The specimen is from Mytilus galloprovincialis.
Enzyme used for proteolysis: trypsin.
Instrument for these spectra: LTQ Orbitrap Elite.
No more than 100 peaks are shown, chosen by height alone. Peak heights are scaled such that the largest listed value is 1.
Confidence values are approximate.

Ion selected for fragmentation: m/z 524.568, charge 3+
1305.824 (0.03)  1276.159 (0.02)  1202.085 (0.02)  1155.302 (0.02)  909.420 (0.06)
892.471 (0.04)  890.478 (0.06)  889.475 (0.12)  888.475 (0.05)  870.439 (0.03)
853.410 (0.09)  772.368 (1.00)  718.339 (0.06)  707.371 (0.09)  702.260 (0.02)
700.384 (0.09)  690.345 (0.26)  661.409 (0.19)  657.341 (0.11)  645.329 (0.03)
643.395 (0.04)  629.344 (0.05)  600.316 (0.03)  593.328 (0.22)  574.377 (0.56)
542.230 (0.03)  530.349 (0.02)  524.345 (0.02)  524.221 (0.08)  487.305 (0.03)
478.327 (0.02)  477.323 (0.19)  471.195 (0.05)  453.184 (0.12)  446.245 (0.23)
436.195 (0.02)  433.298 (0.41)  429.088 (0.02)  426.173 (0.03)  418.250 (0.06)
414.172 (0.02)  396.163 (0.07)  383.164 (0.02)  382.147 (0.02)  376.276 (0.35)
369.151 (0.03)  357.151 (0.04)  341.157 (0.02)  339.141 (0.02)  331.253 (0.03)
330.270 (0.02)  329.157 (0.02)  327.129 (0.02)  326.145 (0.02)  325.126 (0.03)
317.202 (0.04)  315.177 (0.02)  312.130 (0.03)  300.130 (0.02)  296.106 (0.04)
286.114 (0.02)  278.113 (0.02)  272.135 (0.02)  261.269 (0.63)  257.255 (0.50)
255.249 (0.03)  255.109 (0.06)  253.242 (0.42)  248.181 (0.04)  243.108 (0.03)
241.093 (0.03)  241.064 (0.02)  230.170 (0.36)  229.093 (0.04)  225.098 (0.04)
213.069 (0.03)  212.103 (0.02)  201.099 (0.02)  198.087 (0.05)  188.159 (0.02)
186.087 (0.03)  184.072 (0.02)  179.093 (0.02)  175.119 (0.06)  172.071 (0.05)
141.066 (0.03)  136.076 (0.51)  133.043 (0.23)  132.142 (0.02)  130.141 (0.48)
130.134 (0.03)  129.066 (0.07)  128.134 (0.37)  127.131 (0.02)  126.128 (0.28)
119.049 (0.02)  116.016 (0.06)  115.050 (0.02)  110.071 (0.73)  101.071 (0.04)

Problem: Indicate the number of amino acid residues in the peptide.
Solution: 15 residues in total.

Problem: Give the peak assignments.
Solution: y1 +K[TMT6plex] 376.276 | y2 +G 433.298 | y3 +C[Carbamidomethyl] 593.328 | y4 +N 707.371 | y5 +Y 870.439 | b3 +AGG 186.087 | b4 +G 243.108 | b5 +G 300.130 | b6 +G 357.151 | b7 +G 414.172 | b8 +G 471.195 | b9 +A 542.230 | b10 +C[Carbamidomethyl] 702.260 | y4-NH3 690.345 | y5-NH3 853.410 | b4-H2O 225.098 | b6-H2O 339.141 | b7-H2O 396.163 | b8-H2O 453.184 | a2 101.071 | a5 272.135 | a6 329.157 | int. GGG 172.071 | int. GGGG 229.093 | immonium C(cam) 133.043 | immonium Y 136.076 | whole tag 230.170 | reporter ion 126.128 | reporter ion 127.131 | reporter ion 128.134 | reporter ion 130.134 | reporter ion 130.141

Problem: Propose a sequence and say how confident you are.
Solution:
1. AGGGGGGGAC[Carbamidomethyl]YNC[Carbamidomethyl]GK[TMT6plex], 99%

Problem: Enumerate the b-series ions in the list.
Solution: b3, b4, b5, b6, b7, b8, b9 and b10.

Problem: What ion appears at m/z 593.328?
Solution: m/z 593.328 represents y3, namely the last 3 residues (CGK), charge 1+.

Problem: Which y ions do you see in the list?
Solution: y1, y2, y3, y4 and y5.

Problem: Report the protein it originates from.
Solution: Cellular nucleic acid-binding protein (MGAL_10B003447, A0A8B6ENY2), residues 42 to 56.